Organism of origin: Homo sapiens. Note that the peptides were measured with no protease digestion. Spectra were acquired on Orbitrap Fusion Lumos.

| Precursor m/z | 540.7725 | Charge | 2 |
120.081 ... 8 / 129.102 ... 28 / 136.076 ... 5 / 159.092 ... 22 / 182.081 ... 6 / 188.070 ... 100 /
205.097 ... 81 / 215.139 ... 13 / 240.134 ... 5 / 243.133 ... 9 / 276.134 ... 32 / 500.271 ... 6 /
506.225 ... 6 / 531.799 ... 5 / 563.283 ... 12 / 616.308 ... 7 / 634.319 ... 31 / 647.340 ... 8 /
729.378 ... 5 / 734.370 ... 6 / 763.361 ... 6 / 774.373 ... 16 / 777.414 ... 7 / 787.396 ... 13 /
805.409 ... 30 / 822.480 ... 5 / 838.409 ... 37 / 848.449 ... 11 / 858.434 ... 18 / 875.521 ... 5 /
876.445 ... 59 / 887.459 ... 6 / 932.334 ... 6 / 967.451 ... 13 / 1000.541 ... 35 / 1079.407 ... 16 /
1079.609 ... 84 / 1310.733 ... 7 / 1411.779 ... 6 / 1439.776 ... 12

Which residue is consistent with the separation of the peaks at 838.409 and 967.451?
For a gap of 129.042, the match is glutamate (E), with residue mass 129.043.

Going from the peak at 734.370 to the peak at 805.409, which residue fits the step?
Here the gap is 71.039, a match for alanine (A) with its residue mass of 71.037.

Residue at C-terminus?
Tryptophan (W)

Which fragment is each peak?
205.097 is y1, 276.134 is y2, 838.409 is y7, 967.451 is y8, 243.133 is b2, 500.271 is b4, 647.340 is b5, 734.370 is b6, 805.409 is b7, 876.445 is b8, 787.396 is b7-H2O, 858.434 is b8-H2O, 215.139 is a2, 777.414 is a7, 848.449 is a8, 120.081 is imm(F), 159.092 is imm(W)

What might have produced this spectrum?
LEKEFSAAW
Assignment confidence: 99%

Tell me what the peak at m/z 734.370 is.
The ion at m/z 734.370 is b6, corresponding to the first 6 residues (LEKEFS), charge 1+.

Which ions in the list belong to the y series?
y1, y2, y7 and y8.